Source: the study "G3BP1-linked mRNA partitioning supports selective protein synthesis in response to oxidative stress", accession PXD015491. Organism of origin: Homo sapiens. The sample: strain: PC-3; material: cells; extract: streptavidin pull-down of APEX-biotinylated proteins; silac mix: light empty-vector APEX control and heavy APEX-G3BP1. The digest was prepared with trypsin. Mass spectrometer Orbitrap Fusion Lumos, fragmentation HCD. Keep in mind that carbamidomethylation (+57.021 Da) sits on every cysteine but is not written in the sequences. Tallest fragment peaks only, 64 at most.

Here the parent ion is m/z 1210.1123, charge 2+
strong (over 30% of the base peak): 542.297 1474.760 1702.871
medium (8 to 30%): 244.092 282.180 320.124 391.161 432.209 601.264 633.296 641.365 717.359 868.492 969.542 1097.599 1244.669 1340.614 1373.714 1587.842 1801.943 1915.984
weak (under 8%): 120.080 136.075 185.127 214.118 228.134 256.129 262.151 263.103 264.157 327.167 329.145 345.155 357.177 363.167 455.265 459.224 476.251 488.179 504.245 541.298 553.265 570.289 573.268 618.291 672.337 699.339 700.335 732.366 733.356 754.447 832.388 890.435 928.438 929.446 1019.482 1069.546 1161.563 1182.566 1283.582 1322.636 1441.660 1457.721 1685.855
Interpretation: FDGALNVDLTEFQTNLVPYPR[Label:13C(6)15N(4)] - near certain, 99%
Mass error: +0.2 ppm; Neutral mass: 2418.210 Da; Order not shown by the fragments: F1-D2, P18-Y19
Peak annotations: 120.080 immonium F, 136.075 immonium Y, 185.127 y1, 214.118 internal NV, 228.134 internal LN, 244.092 internal DGA, 263.103 b2, 282.180 y2, 320.124 b3, 329.145 internal NVD, 357.177 internal DGAL, 363.167 a4, 391.161 b4, 476.251 a5, 504.245 b5, 542.297 y4, 601.264 b6-17, 618.291 b6, 641.365 y5, 700.335 b7-17, 717.359 b7, 754.447 y6, 832.388 b8, 868.492 y7, 928.438 b9-17, 929.446 b9-17 iso1, 969.542 y8, 1097.599 y9, 1244.669 y10, 1322.636 b12, 1373.714 y11, 1457.721 y12-17, 1474.760 y12, 1587.842 y13, 1685.855 y14-17, 1702.871 y14, 1801.943 y15, 1915.984 y16